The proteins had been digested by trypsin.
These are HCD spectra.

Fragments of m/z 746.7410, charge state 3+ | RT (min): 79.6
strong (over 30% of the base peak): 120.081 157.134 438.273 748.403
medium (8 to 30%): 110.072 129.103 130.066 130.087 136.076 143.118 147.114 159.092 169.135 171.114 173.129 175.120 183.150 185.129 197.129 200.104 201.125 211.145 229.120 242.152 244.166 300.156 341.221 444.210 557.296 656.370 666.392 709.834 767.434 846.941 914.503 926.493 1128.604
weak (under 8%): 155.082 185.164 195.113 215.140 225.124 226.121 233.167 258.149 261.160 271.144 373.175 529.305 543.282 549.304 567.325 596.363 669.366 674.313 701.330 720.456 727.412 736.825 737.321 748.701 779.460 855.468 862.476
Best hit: ALDSGIVAQAALDVFTVEPPPK (99%)
Precursor neutral mass: 2237.201 Da
Order taken from the database: A1-L2, S4-G5, A11-L12, D13-V14
What each peak is: 120.081 -> F immonium, 129.103 -> y1-H2O, 130.087 -> y1-NH3, 147.114 -> y1, 157.134 -> a2, 171.114 -> y3 2+, 173.129 -> internal TV-CO, 185.129 -> b2, 195.113 -> internal PP, 200.104 -> internal AQ, 201.125 -> internal TV, 229.120 -> internal LD, 244.166 -> y2, 271.144 -> internal AQA, 300.156 -> b3, 341.221 -> y3, 373.175 -> internal LDSG, 438.273 -> y4, 444.210 -> b5, 529.305 -> a6, 549.304 -> y5-H2O, 557.296 -> b6, 567.325 -> y5, 656.370 -> b7, 666.392 -> y6, 727.412 -> b8, 767.434 -> y7, 855.468 -> b9, 914.503 -> y8, 926.493 -> b10, 1128.604 -> y10